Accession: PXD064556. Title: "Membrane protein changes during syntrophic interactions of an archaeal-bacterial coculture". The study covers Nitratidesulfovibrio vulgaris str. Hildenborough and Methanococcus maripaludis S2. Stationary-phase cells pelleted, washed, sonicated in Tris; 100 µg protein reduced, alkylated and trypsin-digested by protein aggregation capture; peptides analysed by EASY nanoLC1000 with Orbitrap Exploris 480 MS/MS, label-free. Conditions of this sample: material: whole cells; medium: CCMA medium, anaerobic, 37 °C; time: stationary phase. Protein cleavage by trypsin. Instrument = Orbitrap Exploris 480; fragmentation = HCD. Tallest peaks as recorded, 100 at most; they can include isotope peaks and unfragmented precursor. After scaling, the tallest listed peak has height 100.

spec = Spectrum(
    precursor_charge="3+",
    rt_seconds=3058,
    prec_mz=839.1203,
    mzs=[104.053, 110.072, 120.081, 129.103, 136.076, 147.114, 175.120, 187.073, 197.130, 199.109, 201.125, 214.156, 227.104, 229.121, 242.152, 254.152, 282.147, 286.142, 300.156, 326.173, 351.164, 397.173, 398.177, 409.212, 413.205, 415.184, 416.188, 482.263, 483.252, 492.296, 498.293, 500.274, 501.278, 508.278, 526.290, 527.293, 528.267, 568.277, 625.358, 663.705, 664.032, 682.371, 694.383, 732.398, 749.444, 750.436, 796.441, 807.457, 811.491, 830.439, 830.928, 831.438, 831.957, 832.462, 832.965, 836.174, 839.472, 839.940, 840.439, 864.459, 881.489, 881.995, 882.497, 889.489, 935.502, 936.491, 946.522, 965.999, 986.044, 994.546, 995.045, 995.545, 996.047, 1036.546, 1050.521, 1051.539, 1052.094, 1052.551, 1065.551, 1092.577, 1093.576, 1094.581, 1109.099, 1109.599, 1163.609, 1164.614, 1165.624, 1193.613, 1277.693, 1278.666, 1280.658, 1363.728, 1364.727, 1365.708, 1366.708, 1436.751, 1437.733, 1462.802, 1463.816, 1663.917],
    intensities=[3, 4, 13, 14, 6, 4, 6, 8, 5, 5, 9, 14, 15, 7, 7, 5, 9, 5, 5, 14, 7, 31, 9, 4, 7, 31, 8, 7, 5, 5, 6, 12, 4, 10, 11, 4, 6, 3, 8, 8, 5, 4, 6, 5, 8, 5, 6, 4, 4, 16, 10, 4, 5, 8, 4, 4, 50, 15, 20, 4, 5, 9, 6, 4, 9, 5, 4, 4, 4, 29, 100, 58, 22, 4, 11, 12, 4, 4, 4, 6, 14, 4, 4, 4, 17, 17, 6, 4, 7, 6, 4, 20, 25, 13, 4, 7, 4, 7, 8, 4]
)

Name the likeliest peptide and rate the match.
EGLDIPEVSLVSILDADKEGFLR
Estimated probability: 0.99
Alternative assignments: nothing close

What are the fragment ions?
120.081 F immonium, 175.120 y_1, 187.073 b_2, 282.147 b_3-H2O, 286.142 int GLD, 300.156 b_3, 326.173 int DIP, 397.173 b_4-H2O, 398.177 b_4-H2O isotope, 413.205 int PEVS, 415.184 b_4, 416.188 b_4 isotope, 492.296 y_4, 500.274 a_5, 501.278 a_5 isotope, 526.290 int PEVSL, 527.293 int PEVSL isotope, 528.267 b_5, 625.358 int PEVSLV, 682.371 y_12^2+, 732.398 y_6-NH3, 749.444 y_6, 831.957 y_15^2+, 832.462 y_15^2+ isotope, 832.965 y_15^2+ 2nd isotope, 864.459 y_7, 881.489 y_16^2+, 881.995 y_16^2+ isotope, 882.497 y_16^2+ 2nd isotope, 935.502 y_8, 986.044 y_18-NH3^2+, 994.546 y_18^2+, 1050.521 y_9, 1163.609 y_10, 1164.614 y_10 isotope, 1165.624 y_10 2nd isotope, 1363.728 y_12, 1364.727 y_12 isotope, 1462.802 y_13, 1463.816 y_13 isotope

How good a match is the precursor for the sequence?
The mass error is +6.9 ppm, as the calculated m/z is 839.1145.